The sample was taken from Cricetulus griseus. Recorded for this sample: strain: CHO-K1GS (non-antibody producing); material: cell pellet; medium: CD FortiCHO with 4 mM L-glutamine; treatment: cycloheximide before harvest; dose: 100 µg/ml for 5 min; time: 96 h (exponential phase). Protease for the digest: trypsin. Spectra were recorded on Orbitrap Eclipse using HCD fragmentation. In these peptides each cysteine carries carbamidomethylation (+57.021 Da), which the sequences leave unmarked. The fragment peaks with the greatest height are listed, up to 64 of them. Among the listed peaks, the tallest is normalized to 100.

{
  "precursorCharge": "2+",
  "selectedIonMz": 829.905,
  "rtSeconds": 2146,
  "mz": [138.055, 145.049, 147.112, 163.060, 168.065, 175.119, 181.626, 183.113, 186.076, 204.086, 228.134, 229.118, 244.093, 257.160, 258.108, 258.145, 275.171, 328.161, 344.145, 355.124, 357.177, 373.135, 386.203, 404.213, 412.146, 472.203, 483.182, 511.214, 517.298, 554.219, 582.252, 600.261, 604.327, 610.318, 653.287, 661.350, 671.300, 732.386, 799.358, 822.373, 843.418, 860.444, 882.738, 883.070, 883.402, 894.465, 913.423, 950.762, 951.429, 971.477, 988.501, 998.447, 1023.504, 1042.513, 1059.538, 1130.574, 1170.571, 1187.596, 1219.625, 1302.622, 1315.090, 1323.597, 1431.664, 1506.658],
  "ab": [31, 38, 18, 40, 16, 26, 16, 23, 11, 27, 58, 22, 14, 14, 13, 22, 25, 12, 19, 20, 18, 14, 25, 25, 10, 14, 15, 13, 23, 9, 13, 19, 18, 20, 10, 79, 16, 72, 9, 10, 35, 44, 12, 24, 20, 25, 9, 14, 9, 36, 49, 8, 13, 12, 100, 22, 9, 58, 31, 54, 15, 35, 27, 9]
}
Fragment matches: y(1) +K 147.112 | y(2) +Q 275.171 | y(3) +E 404.213 | y(4) +L 517.298 | y(5) +S 604.327 | y(6) +G 661.350 | y(7) +A 732.386 | y(8) +Q 860.444 | y(9) +Q 988.501 | y(10) +A 1059.538 | y(11) +A 1130.574 | y(12) +G 1187.596 | y(13) +D 1302.622 | y(14) +E 1431.664 | b(3) +GAV 228.134 | b(4) +E 357.177 | b(5) +D 472.203 | b(7) +GA 600.261 | b(8) +A 671.300 | b(9) +Q 799.358 | b(11) +QA 998.447 | y(2)-H2O 257.160 | y(2)-NH3 258.145 | y(3)-H2O 386.203 | y(8)-NH3 843.418 | y(9)-NH3 971.477 | y(10)-NH3 1042.513 | y(12)-NH3 1170.571 | b(6)-H2O 511.214 | b(7)-H2O 582.252 | b(8)-H2O 653.287 | int. VE 229.118 | int. DGA 244.093 | int. EQ 258.108 | int. AQQ 328.161 | int. VED 344.145 | int. EDGA 373.135
Best match: GAVEDGAAQQAGSLEQK
ID confidence: confident
PTMs: none | Bond coverage: 14 of 16 | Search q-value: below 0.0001 | Precursor neutral mass: 1657.795 Da | Order taken from the database: G1-V3